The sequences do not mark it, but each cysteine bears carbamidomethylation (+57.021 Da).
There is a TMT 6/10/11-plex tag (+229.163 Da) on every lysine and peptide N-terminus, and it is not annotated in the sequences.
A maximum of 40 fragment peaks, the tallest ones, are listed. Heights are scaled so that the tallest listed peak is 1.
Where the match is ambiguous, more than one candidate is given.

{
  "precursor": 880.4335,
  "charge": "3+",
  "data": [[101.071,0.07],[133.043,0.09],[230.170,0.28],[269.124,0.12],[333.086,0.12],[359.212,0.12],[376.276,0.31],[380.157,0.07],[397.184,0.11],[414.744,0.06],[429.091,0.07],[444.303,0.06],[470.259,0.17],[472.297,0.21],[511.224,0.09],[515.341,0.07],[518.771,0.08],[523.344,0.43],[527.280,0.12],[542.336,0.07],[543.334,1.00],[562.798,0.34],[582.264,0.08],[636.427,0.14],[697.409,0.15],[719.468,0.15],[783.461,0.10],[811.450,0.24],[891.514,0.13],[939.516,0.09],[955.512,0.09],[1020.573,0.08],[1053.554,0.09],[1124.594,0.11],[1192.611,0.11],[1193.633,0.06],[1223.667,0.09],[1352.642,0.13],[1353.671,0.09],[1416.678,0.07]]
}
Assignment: EIAPGNQNAVCGDEGDM[+15.9949]IFK
Est. probability: 0.99
Cleavages seen: 14 of 19 | Protein's organism: Rattus norvegicus | Order not shown by the fragments: P4-G5, C11-E14, G15-D16
Labelled peaks: y1+ (376.276), y2+ (523.344), y3+ (636.427), y4+ (783.461), y6+ (955.512), b1+ (359.212), b2+ (472.297), b3+ (543.334), b5+ (697.409), b6+ (811.450), b7+ (939.516), b8+ (1053.554), b9+ (1124.594), b10+ (1223.667), y4-CH4SO+ (719.468), y6-CH4SO+ (891.514), y9-CH4SO+ (1192.611), y10-CH4SO+ (1352.642), a2+ (444.303), a3+ (515.341), PGN internal (269.124), CGD internal (333.086), PGNQ internal (397.184), PGNQN internal (511.224), PGNQNA internal (582.264), immonium Q (101.071), immonium C(cam) (133.043), intact tag (230.170)

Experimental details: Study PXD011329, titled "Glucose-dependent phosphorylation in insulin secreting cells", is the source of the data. The analysed material came from Rattus norvegicus. Experimental condition: strain: INS-1E; material: cell lysate; medium: Krebs-Ringer bicarbonate HEPES buffer; multiplexed conditions: high glucose 16.7 mM and low glucose 2.5 mM at 5, 30 and 60 min. The protease used was trypsin. The peptides were measured on LTQ Orbitrap Elite.